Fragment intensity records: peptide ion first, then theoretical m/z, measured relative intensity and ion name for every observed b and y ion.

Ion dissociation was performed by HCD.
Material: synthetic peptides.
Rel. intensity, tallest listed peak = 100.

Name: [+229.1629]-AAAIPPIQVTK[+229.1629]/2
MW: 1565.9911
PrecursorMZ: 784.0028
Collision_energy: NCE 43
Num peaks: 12
301.207 18 b1
372.244 53 b2
376.276 20 y1
443.282 100 b3
477.323 18 y2
506.324 5 y7²⁺
556.366 30 b4
576.392 11 y3
704.450 11 y4
817.534 3 y5
914.587 9 y6
1011.640 21 y7

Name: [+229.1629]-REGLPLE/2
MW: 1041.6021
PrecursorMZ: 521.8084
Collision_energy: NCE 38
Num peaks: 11
148.060 15 y1
261.145 16 y2
343.213 23 b4²⁺
358.197 42 y3
386.271 6 b1
391.740 100 b5²⁺
448.282 42 b6²⁺
515.314 3 b2
572.335 7 b3
685.419 34 b4
895.556 2 b6

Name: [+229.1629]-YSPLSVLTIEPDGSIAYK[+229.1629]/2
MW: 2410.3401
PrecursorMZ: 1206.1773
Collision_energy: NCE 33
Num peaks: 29
376.276 51 y1
393.234 41 b1
480.266 66 b2
539.339 43 y2
577.318 2 b3
610.376 47 y3
690.402 27 b4
723.460 9 y4
777.434 46 b5
810.492 6 y5
867.514 79 y6
876.503 56 b6
966.548 3 y16²⁺
982.541 6 y7
989.587 49 b7
1079.593 100 y8
1090.635 39 b8
1203.719 25 b9
1208.636 46 y9
1321.720 16 y10
1332.761 44 b10
1422.768 24 y11
1535.852 16 y12
1544.841 11 b12
1634.920 3 y13
1688.894 2 b14
1721.952 3 y14
1873.016 2 b16
1932.089 4 y16

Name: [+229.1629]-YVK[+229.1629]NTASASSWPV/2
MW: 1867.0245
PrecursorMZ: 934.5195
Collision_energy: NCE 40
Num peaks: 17
215.139 100 y2
393.234 21 b1
401.218 2 y3
492.302 13 b2
568.347 32 b6²⁺
611.863 60 b7²⁺
647.382 43 b8²⁺
690.898 43 b9²⁺
734.414 12 b10²⁺
849.560 9 b3
963.603 11 b4
1064.651 7 b5
1135.688 8 b6
1222.720 8 b7
1293.757 6 b8
1380.789 6 b9
1467.821 3 b10

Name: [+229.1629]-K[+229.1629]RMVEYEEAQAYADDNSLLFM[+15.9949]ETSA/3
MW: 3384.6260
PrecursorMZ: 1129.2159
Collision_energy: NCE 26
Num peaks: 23
177.087 3 y2
278.135 3 y3
407.177 3 y4
551.844 2 b5²⁺
554.213 7 y5
697.897 2 b7²⁺
701.281 8 y6
762.418 5 b8²⁺
797.937 6 b9²⁺
861.966 17 b10²⁺
897.485 19 b11²⁺
927.449 1 y8
979.016 19 b12²⁺
1014.535 11 b13²⁺
1072.048 8 b14²⁺
1129.562 100 b15²⁺
1186.583 7 b16²⁺
1230.099 9 b17²⁺
1286.641 19 b18²⁺
1343.183 30 b19²⁺
1416.718 13 b20²⁺
1490.235 2 b21²⁺
1554.757 1 b22²⁺

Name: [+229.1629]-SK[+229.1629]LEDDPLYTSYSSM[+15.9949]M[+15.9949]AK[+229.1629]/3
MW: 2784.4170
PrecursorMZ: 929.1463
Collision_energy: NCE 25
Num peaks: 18
376.276 12 y1
447.313 6 y2
516.310 19 b5²⁺
573.824 100 b6²⁺
594.348 6 y3
678.892 19 b8²⁺
760.424 25 b9²⁺
810.948 19 b10²⁺
828.416 12 y5
854.464 12 b11²⁺
915.448 19 y6
935.996 12 b12²⁺
979.512 12 b13²⁺
1078.511 6 y7
1146.641 6 b6
1165.543 6 y8
1266.591 6 y9
1639.791 12 y12

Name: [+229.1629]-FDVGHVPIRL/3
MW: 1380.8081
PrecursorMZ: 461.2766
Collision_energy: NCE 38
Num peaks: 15
249.674 5 y4²⁺
288.203 6 y2
367.737 3 y6²⁺
377.239 6 b1
393.211 22 b5²⁺
401.287 5 y3
491.271 3 b7²⁺
492.266 53 b2
498.340 100 y4
591.334 13 b3
597.408 18 y5
648.355 81 b4
734.467 1 y6
785.414 5 b5
791.489 1 y7

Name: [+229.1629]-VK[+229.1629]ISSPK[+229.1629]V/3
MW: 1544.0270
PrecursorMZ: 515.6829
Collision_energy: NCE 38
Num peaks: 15
286.702 10 y3²⁺
329.239 39 b1
343.752 68 b2²⁺
400.294 49 b3²⁺
443.810 77 b4²⁺
475.344 13 y2
487.326 79 b5²⁺
572.397 100 y3
608.905 87 y7²⁺
659.429 58 y4
746.461 65 y5
799.581 8 b3
859.545 23 y6
886.613 13 b4
973.645 11 b5

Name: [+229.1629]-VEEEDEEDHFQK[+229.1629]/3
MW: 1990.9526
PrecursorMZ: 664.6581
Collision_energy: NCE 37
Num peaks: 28
326.205 1 y3²⁺
329.239 15 b1
376.276 51 y1
394.734 29 y4²⁺
452.248 10 y5²⁺
458.281 16 b2
504.334 88 y2
516.769 3 y6²⁺
581.291 7 y7²⁺
587.324 16 b3
638.804 3 y8²⁺
651.403 100 y3
671.286 31 b9²⁺
703.325 2 y9²⁺
716.366 19 b4
744.820 6 b10²⁺
767.847 3 y10²⁺
788.462 14 y4
808.849 5 b11²⁺
831.393 58 b5
903.489 6 y5
960.436 28 b6
1032.531 3 y6
1089.479 17 b7
1161.574 1 y7
1204.505 86 b8
1276.601 2 y8
1341.564 3 b9

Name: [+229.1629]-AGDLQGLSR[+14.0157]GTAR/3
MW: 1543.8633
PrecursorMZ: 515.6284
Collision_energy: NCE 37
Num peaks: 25
175.119 39 y1
246.156 3 y2
287.675 2 y5²⁺
301.207 6 b1
331.191 2 y6²⁺
347.204 3 y3
358.229 4 b2
387.733 1 y7²⁺
404.225 26 y4
416.243 4 y8²⁺
473.256 100 b3
480.273 3 y9²⁺
536.815 83 y10²⁺
571.330 3 b9²⁺
586.340 31 b4
594.328 2 y11²⁺
599.841 1 b10²⁺
622.839 11 y12²⁺
650.365 10 b11²⁺
661.374 1 y6
685.883 25 b12²⁺
714.398 8 b5
771.420 22 b6
884.504 3 b7
971.536 2 b8